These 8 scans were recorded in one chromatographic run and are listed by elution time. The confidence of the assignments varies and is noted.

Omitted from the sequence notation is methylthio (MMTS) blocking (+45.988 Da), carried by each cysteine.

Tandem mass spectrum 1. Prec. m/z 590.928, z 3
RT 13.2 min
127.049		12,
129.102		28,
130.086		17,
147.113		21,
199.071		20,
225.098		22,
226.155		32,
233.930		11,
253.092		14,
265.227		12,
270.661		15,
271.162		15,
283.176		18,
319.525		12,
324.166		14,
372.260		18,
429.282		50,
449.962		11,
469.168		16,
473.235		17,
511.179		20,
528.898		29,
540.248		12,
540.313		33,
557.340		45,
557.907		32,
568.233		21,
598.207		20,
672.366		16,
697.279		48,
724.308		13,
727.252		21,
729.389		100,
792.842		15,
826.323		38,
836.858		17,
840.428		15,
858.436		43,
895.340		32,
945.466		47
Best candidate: VSHDEEESEGDQGPKK (99%)
Bond coverage: 13 of 15
Peak labels:
* 129.102 = y1-18
* 130.086 = y1-17
* 147.113 = y1
* 225.098 = internal-SH
* 226.155 = internal-PK
* 253.092 = internal-HD
* 270.661 = y5-17^2
* 283.176 = internal-GPK
* 324.166 = b3
* 372.260 = y3
* 429.282 = y4
* 469.168 = internal-SHDE
* 473.235 = y9^2
* 511.179 = internal-HDEE
* 528.898 = y14^3
* 540.313 = y5-17
* 557.340 = y5
* 557.907 = y15^3
* 568.233 = b5
* 672.366 = y6
* 697.279 = b6
* 724.308 = y13^2
* 729.389 = y7
* 792.842 = y14^2
* 826.323 = b7
* 840.428 = y8-18
* 858.436 = y8
* 895.340 = b8-18
* 945.466 = y9

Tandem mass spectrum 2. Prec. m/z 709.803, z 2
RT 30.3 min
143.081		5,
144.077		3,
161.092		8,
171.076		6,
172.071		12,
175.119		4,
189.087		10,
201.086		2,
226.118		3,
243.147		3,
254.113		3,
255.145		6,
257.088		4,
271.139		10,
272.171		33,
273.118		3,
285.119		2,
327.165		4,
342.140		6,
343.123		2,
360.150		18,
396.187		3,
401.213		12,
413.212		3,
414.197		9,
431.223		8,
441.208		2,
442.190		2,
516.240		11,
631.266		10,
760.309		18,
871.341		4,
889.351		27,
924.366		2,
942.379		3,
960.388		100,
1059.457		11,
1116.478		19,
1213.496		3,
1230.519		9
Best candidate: STNGVAEEDDEPR (99%)
Bond coverage: 11 of 12
Peak labels:
* 144.077 = internal-NG-28
* 161.092 = a2
* 171.076 = b2-18
* 172.071 = internal-NG
* 175.119 = y1
* 189.087 = b2
* 201.086 = internal-AE
* 255.145 = y2-17
* 271.139 = internal-NGV
* 272.171 = y2
* 273.118 = internal-TNG
* 285.119 = b3-18
* 342.140 = b4-18
* 343.123 = b4-17
* 360.150 = b4
* 401.213 = y3
* 441.208 = b5-18
* 442.190 = b5-17
* 516.240 = y4
* 631.266 = y5
* 760.309 = y6
* 871.341 = y7-18
* 889.351 = y7
* 942.379 = y8-18
* 960.388 = y8
* 1059.457 = y9
* 1116.478 = y10
* 1213.496 = y11-17
* 1230.519 = y11

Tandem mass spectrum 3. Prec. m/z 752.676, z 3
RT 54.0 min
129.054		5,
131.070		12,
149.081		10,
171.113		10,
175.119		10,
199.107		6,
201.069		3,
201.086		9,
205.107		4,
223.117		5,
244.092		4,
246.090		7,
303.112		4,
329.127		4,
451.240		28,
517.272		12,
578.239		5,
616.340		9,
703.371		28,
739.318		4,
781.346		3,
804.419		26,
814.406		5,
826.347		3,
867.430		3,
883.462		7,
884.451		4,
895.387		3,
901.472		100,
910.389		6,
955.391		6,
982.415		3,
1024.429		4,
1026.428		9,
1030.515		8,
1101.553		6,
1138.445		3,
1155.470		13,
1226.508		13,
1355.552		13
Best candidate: MNGALDHSEAEAEPTSVNVER (99%)
Bond coverage: 14 of 20
Peak labels:
* 171.113 = internal-PT-28
* 175.119 = y1
* 199.107 = internal-PT
* 201.086 = internal-EA
* 246.090 = b2
* 303.112 = b3
* 451.240 = y8^2
* 517.272 = y4
* 578.239 = b11^2
* 616.340 = y5
* 703.371 = y6
* 739.318 = b7
* 804.419 = y7
* 826.347 = b8
* 883.462 = y8-18
* 884.451 = y8-17
* 901.472 = y8
* 955.391 = b9
* 1026.428 = b10
* 1030.515 = y9
* 1101.553 = y10
* 1138.445 = b11-17
* 1155.470 = b11
* 1226.508 = b12
* 1355.552 = b13

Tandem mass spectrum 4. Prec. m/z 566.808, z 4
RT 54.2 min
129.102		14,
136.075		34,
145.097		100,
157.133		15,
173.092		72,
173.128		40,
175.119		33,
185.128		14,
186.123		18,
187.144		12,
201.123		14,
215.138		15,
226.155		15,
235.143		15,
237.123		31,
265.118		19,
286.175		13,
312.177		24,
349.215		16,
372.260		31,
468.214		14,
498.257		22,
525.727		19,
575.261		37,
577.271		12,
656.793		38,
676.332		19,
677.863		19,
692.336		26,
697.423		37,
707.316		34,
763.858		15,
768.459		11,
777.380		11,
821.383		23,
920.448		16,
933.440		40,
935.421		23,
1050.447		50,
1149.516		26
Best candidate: LAQGISATPAPTSETAAPEVPKK (60%)
Peak labels:
* 129.102 = y1-18
* 157.133 = a2
* 185.128 = b2
* 349.215 = y6^2
* 372.260 = y3
* 677.863 = y13^2
* 697.423 = y6
* 768.459 = y7
Probably mixed in: TALTYVDNEGHWHR, 3+, precursor 566.94. Ions: b2 173.092, y1 175.119, b3 286.175, y2 312.177, y3 498.257, y5 692.336, y6 821.383, y7 935.421, y8 1050.447, y9 1149.516

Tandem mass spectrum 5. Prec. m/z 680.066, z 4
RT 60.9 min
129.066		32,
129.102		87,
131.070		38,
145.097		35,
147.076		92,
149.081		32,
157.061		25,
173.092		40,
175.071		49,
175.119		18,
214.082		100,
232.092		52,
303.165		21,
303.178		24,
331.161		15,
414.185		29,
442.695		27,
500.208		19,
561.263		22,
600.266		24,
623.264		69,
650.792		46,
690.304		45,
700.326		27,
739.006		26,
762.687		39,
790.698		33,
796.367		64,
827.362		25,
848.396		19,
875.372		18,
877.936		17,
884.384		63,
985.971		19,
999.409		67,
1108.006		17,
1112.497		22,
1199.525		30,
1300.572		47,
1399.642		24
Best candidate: SSGVTAEDTDKNIVTSLDGHEEEQR (99%)
Bond coverage: 18 of 24
Peak labels:
* 145.097 = internal-TA-28
* 147.076 = a2
* 157.061 = b2-18
* 173.092 = internal-TA
* 175.071 = b2
* 175.119 = y1
* 214.082 = b3-18
* 232.092 = b3
* 303.165 = a4
* 303.178 = y2
* 331.161 = b4
* 414.185 = y6^2
* 442.695 = y7^2
* 500.208 = y8^2
* 561.263 = y4
* 600.266 = y10^2
* 650.792 = y11^2
* 690.304 = y5
* 700.326 = y12^2
* 739.006 = y19^3
* 762.687 = b22^3
* 796.367 = y21^3
* 827.362 = y6
* 877.936 = y15^2
* 884.384 = y7
* 985.971 = y17^2
* 999.409 = y8
* 1108.006 = y19^2
* 1112.497 = y9
* 1199.525 = y10
* 1300.572 = y11
* 1399.642 = y12

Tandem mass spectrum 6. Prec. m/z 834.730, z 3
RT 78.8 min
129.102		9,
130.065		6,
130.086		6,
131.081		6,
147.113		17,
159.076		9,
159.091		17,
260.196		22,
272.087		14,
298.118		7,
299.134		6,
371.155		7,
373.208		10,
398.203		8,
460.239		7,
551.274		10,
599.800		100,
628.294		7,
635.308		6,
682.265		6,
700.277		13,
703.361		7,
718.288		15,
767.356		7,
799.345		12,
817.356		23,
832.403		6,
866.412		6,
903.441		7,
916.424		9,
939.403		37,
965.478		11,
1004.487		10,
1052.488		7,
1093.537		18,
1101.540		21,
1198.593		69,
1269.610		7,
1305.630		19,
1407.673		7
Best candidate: SAEEETAVVSDSVPPTAEAAEGDIK (99%)
Bond coverage: 12 of 24
Peak labels:
* 129.102 = y1-18
* 130.086 = y1-17
* 131.081 = a2
* 147.113 = y1
* 159.076 = b2
* 260.196 = y2
* 551.274 = y11^2
* 599.800 = y12^2
* 700.277 = b7-18
* 703.361 = y7
* 718.288 = b7
* 799.345 = b8-18
* 817.356 = b8
* 832.403 = y8
* 903.441 = y9
* 916.424 = b9
* 1004.487 = y10
* 1101.540 = y11
* 1198.593 = y12

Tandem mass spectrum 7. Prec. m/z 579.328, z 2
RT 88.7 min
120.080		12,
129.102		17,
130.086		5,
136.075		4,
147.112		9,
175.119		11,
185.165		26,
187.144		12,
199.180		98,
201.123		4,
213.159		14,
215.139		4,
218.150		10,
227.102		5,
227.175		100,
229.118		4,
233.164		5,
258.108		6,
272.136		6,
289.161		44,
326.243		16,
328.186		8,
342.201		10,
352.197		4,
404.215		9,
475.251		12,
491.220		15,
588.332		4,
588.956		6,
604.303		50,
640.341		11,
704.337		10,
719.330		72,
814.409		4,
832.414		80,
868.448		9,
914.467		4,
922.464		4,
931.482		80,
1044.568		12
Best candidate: LLVLDLSDNR (99%)
Bond coverage: 8 of 9
Peak labels:
* 175.119 = y1
* 185.165 = internal-LV-28
* 199.180 = a2
* 201.123 = internal-LS
* 213.159 = internal-LV
* 227.175 = b2
* 229.118 = internal-LD
* 272.136 = y2-17
* 289.161 = y2
* 326.243 = b3
* 328.186 = internal-VLD
* 342.201 = internal-LDL
* 491.220 = y4
* 604.303 = y5
* 719.330 = y6
* 814.409 = y7-18
* 832.414 = y7
* 931.482 = y8
* 1044.568 = y9
Probably mixed in: TLHGLDKPGTSAEAENLKDVPELAGEAK, 5+, precursor 578.90. Ions: y1 147.112, b2 215.139, y2 218.150, b3 352.197, y4 404.215, y5 475.251, y6 588.332

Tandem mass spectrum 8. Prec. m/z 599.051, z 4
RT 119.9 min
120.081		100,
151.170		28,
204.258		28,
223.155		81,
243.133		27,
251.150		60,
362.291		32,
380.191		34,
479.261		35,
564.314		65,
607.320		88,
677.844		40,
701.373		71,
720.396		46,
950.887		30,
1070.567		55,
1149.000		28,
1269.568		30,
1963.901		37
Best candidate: HIEVQIFGDM(+15.99)HGNVVHLFER (90%)
Bond coverage: 8 of 19
Peak labels:
* 120.081 = imm. F
* 223.155 = a2
* 243.133 = internal-IE
* 251.150 = b2
* 380.191 = b3
* 479.261 = b4
* 564.314 = y4
* 607.320 = b5
* 677.844 = y11^2
* 701.373 = y5
* 1070.567 = y9

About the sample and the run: Source species: Marchantia polymorpha. Proteolysis was carried out with trypsin. Mass spectrometer: Orbitrap Exploris 480. Fragmentation method: HCD.